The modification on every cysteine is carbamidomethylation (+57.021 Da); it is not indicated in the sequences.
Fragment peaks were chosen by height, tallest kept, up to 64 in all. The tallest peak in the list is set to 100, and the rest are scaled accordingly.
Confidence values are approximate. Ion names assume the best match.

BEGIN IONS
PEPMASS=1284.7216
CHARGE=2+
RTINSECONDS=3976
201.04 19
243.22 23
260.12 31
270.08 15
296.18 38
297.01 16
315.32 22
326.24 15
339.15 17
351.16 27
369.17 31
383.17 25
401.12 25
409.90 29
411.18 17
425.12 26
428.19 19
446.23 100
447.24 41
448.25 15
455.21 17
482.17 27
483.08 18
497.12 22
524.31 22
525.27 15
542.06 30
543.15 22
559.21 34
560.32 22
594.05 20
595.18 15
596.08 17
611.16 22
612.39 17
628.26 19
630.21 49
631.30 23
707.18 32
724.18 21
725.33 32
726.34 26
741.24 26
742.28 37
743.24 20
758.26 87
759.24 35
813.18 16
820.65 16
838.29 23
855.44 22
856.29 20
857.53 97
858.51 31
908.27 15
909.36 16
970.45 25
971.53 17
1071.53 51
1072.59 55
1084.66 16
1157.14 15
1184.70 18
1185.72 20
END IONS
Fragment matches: {"260.12": "y2 +LK", "446.23": "y4 +GE", "559.21": "y5 +I", "630.21": "y6 +A", "758.26": "y7 +Q", "970.45": "y9 +IV", "1071.53": "y10 +T", "1084.66": "y20^2", "201.04": "b2 +LS", "401.12": "b4 +LS", "628.26": "b6 +VQ", "742.28": "b7 +N", "855.44": "b8 +L", "296.18": "b3-H2O", "383.17": "b4-H2O", "482.17": "b5-H2O", "611.16": "b6-NH3", "725.33": "b7-NH3", "838.29": "b8-NH3", "909.36": "b9-NH3", "857.53": "y8 or y16^2", "1184.70": "y11 or y22^2", "447.24": "y4 13C", "631.30": "y6 13C", "743.24": "b7 13C", "759.24": "y7 13C", "971.53": "y9 13C"}
Assignment: LSLSVQNLANTNEITIVQAIGELK
P(correct): 99%
Elemental formula: C112H194N30O38
Matched intensity: 54%
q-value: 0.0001
From protein: Uncharacterized protein SkfG (skfG, O31429)
Position in protein: 8-31
Measured neutral mass: 2567.429 Da
Residues the ladder does not order: L1-S2, L3-S4, V5-Q6, A9-I14, I16-V17, G21-E22, L23-K24

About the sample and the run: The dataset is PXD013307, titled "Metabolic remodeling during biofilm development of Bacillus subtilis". The material is from Bacillus subtilis subsp. subtilis NCIB 3610 = ATCC 6051 = DSM 10. Time-resolved study of metabolic remodeling during pellicle biofilm development in Bacillus subtilis, combining metabolomics, transcriptomics and proteomics. Biofilm cells were sampled at time points from 8 to 32 hours of growth; these runs are proteomic analyses of late biofilm time points. Sample conditions: strain: NCIB 3610; material: pellicle biofilm cells; time: 32 h. Digest: trypsin. Fragmentation mode: HCD. Fragment masses are of low resolution, good to about 0.5 m/z.